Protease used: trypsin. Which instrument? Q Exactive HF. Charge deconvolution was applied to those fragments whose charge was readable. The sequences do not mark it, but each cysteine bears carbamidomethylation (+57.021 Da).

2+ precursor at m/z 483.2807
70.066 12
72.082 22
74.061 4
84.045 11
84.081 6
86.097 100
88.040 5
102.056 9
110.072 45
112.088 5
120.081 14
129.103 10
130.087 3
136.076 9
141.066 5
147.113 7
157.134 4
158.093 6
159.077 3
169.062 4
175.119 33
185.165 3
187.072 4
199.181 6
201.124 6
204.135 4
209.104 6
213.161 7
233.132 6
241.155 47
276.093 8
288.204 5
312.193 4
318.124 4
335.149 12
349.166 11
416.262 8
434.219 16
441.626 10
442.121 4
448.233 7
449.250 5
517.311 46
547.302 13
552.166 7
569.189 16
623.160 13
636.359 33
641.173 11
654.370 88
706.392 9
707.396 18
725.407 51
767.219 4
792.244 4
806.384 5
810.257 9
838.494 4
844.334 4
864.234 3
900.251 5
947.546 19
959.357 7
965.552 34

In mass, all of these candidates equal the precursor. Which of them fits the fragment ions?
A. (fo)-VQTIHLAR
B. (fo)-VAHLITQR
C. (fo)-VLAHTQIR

C, namely (fo)-VLAHTQIR.

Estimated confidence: high, 85%
Assignments: 72.082 (imm(V)), 74.061 (imm(T)), 84.045 (imm(Q-NH3)), 86.097 (imm(L/I)), 110.072 (imm(H)), 112.088 (imm(R-NH3)), 158.093 (y1-NH3), 175.119 (y1), 209.104 (internal-AH), 213.161 (a2), 241.155 (b2), 288.204 (y2), 312.193 (b3), 416.262 (y3), 449.250 (b4), 517.311 (y4), 636.359 (y5-H2O), 654.370 (y5), 707.396 (y6-H2O), 725.407 (y6), 838.494 (y7), 965.552 (precursor)